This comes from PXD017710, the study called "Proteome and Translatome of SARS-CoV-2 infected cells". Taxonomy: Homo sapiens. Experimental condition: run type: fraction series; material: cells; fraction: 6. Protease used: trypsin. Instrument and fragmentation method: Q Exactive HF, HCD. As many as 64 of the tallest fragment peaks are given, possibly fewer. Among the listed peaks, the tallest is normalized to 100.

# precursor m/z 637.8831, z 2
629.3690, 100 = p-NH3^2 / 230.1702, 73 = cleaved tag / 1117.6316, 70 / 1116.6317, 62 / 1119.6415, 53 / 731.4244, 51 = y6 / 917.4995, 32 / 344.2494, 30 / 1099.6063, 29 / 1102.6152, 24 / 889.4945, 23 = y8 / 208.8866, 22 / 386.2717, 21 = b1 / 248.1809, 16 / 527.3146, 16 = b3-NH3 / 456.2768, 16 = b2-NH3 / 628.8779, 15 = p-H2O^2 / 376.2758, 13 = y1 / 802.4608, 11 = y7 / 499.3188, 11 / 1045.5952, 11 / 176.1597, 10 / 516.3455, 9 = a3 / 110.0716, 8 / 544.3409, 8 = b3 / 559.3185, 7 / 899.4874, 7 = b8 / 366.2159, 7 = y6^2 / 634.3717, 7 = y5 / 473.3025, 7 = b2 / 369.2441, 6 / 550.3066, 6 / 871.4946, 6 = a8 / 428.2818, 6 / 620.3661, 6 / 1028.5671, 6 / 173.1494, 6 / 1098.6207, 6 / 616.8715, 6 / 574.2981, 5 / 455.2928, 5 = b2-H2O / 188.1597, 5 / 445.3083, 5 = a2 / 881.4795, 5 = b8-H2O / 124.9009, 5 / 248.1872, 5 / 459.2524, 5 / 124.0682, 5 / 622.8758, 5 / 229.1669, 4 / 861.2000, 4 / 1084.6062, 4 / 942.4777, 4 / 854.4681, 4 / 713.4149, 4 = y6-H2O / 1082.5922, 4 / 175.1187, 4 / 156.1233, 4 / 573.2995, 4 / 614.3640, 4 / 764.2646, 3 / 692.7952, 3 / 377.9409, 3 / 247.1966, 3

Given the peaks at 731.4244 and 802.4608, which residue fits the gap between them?
Here the gap is 71.0364, a match for alanine (A) with its residue mass of 71.0371.

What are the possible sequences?
(tmt)-RSAPGGGSK(tmt)
Match confidence: high, 98%

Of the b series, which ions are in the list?
b1, b2, b3 and b8.

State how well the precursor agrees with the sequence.
Error +0.6 ppm vs. calculated m/z 637.8827.

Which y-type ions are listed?
y1, y5, y6, y7 and y8.